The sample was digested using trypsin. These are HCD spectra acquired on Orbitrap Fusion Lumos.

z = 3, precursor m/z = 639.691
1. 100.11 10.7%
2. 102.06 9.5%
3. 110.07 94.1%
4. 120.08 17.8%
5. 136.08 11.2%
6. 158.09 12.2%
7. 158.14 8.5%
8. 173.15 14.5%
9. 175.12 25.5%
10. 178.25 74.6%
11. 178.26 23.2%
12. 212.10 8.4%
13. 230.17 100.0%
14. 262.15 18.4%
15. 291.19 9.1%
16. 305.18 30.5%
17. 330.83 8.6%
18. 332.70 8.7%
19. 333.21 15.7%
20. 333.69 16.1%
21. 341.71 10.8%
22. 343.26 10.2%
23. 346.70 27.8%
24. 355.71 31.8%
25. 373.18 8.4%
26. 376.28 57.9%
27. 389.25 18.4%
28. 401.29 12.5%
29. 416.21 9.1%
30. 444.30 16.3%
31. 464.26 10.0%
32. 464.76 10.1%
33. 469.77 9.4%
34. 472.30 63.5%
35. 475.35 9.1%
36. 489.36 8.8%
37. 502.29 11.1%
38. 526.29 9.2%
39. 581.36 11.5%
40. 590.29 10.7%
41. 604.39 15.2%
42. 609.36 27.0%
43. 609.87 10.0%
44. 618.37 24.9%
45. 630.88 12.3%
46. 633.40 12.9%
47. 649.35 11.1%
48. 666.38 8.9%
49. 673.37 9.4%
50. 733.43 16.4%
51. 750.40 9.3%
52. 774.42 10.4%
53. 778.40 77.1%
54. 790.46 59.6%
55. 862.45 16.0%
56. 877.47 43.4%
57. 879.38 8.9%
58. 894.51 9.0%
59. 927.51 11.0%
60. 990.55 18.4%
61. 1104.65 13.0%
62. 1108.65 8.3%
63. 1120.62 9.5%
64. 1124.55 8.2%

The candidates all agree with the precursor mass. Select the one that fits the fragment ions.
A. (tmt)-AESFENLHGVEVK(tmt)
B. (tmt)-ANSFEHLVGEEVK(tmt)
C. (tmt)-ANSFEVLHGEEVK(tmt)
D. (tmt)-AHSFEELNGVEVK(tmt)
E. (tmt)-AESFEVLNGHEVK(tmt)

Choose C, (tmt)-ANSFEVLHGEEVK(tmt). The b and y ion matches total 3 for A, 8 for B, 12 for C, 3 for D and 3 for E.

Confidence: near certain, 99%
Assignments: imm. E at 102.06, imm. H at 110.07, imm. F at 120.08, cleaved tag at 230.17, y1 at 376.28, y6(2+) at 464.26, y6(2+) isotope at 464.76, y2 at 475.35, b3 at 502.29, y3 at 604.39, b4 at 649.35, y4 at 733.43, a5 at 750.40, b5 at 778.40, y5 at 790.46, b6 at 877.47, y6 at 927.51, b7 at 990.55